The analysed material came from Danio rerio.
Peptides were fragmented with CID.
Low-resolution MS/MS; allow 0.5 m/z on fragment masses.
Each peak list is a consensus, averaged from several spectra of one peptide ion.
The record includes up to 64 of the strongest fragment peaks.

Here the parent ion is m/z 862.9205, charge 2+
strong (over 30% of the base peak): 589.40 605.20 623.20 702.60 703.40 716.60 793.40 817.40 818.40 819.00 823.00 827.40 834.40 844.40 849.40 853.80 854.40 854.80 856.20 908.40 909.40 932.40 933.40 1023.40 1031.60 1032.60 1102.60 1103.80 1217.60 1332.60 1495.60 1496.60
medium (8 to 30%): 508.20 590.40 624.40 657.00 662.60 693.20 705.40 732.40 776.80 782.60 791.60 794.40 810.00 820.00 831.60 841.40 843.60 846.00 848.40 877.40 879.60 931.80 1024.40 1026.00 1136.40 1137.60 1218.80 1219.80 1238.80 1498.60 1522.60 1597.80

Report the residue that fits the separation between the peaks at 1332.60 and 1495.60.
The peaks are 163.00 apart, matching tyrosine (Y) with residue mass 163.06.

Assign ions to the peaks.
* 508.20 = b(4)
* 589.40 = y(6)
* 590.40 = y(6) isotope
* 605.20 = b(5)-18
* 623.20 = b(5)
* 702.60 = y(7)
* 703.40 = y(7) isotope
* 793.40 = b(7)
* 794.40 = b(7) isotope
* 817.40 = y(8)
* 818.40 = y(8) isotope
* 853.80 = prec-18^2
* 908.40 = b(8)
* 932.40 = y(9)
* 933.40 = y(9) isotope
* 1023.40 = b(9)
* 1024.40 = b(9) isotope
* 1031.60 = y(10)
* 1102.60 = y(11)
* 1136.40 = b(10)
* 1137.60 = b(10) isotope
* 1217.60 = y(12)
* 1332.60 = y(13)
* 1495.60 = y(14)
* 1496.60 = y(14) isotope

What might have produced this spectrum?
TKYDDAVDDLSLNAGK, 99%

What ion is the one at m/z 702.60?
m/z 702.60 is y(7): the last 7 residues (LSLNAGK), charge 1+.

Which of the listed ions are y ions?
y6, y7, y8, y9, y10, y11, y12, y13 and y14.

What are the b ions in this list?
b4, b5, b7, b8, b9 and b10.